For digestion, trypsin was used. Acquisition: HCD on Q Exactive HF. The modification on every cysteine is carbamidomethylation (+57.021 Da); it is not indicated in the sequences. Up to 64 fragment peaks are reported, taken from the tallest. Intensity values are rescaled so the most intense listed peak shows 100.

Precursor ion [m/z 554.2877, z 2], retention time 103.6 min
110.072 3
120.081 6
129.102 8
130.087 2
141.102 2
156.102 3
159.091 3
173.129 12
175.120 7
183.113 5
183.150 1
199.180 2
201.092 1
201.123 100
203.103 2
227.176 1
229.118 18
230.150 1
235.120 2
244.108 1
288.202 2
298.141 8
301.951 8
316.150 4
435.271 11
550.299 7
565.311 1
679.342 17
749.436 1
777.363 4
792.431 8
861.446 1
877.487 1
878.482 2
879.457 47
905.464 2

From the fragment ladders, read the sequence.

With a charge of 2+, the precursor at m/z 554.2877 amounts to 1106.561 Da as a neutral molecule.

y series read C-terminus first; origin at water plus a proton (19.018):
y1 175.120: +156.102 = R
y2 288.202: +113.082 = L/I
y3 435.271: +147.069 = F
y4 550.299: +115.028 = D
y5 679.342: +129.043 = E
y6 792.431: +113.089 = L/I
y7 879.457: +87.026 = S
Last y -> MH+ (whole peptide): 228.11 = a mass that would fit D + L/I, or E + V, or M + P

b ions: N-terminus first, starting mass one proton (1.007):
b2 229.118: +228.111 = a mass that would fit D + L/I, or E + V, or M + P
b3 316.150: +87.032 = S

Putting the steps together: [228.111 Da]SLEDFLR. This is not a full sequence. L stands for leucine or isoleucine, which have the same mass.

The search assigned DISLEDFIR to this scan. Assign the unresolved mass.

DI weighs 228.111, for the gap of 228.111.
Whole peptide: calculated 1106.561 Da, measured 1106.561.

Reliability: 99%
Explained peaks: 120.081 -> imm(F), 175.120 -> y1, 201.123 -> a2, 229.118 -> b2, 288.202 -> y2, 298.141 -> b3-H2O, 316.150 -> b3, 435.271 -> y3, 550.299 -> y4, 679.342 -> y5, 792.431 -> y6, 861.446 -> y7-H2O, 879.457 -> y7